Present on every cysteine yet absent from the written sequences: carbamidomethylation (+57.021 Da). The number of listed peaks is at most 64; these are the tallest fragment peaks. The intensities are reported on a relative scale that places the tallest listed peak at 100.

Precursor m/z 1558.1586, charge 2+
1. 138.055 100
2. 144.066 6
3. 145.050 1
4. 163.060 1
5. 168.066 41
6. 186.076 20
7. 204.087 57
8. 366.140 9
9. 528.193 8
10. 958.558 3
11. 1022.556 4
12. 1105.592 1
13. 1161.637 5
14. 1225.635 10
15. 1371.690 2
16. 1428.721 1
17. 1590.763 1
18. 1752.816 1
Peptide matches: unknown
Observed mass: 3114.303 Da

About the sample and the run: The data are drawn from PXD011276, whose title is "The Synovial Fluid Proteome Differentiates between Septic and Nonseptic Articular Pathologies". The sample was taken from Equus caballus. Conditions of this sample: material: synovial fluid; health: healthy; collection: post mortem, abattoir; extract: ProteoMiner low-abundance protein enrichment, on-bead tryptic digest. The proteins had been digested by trypsin. Spectra were acquired on Q Exactive.